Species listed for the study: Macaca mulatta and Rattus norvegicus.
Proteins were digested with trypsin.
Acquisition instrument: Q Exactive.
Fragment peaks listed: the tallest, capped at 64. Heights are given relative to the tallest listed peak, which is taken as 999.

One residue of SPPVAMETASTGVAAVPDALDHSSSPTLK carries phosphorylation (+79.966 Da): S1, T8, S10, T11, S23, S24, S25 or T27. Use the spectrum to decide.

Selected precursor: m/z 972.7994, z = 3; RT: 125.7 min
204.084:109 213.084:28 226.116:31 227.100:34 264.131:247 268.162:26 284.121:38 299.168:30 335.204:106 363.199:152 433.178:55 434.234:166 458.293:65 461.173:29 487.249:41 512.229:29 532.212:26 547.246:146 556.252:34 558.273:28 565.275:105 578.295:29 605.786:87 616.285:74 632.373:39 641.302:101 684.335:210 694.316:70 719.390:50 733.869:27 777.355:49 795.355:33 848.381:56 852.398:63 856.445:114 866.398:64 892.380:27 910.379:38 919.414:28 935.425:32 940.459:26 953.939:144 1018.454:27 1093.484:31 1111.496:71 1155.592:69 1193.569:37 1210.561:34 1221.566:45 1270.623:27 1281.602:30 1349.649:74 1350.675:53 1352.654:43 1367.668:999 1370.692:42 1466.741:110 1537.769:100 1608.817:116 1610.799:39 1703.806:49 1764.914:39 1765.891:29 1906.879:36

Answer: S1 (S(+79.97)PPVAMETASTGVAAVPDALDHSSSPTLK). The assignment to S1 agrees with b4 at 461.173 and b5 at 532.212, while the assignment to T8 does not. When tested against b4 at 461.173 and b5 at 532.212, the placement at S1 holds and the placement at S10 does not. When tested against b4 at 461.173 and b5 at 532.212, the placement at S1 holds and the placement at T11 does not.

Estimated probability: 0.99
Peak annotations:
- 213.084: int PD
- 264.131: b3-H3PO4
- 268.162: int PVA
- 284.121: int PDA
- 299.168: int GVAA
- 363.199: b4-H3PO4
- 433.178: a4
- 434.234: b5-H3PO4
- 458.293: y4
- 461.173: b4
- 512.229: int PDALD
- 532.212: b5
- 565.275: b6-H3PO4
- 578.295: y11^2
- 684.335: y13^2
- 694.316: b7-H3PO4
- 719.390: y7
- 733.869: y14^2
- 795.355: b8-H3PO4
- 856.445: y8
- 866.398: b9-H3PO4
- 1111.496: b12-H3PO4
- 1155.592: y11
- 1210.561: b13-H3PO4
- 1270.623: y12
- 1281.602: b14-H3PO4
- 1349.649: y13-H2O
- 1352.654: b15-H3PO4
- 1367.668: y13
- 1466.741: y14
- 1537.769: y15
- 1608.817: y16
- 1764.914: y18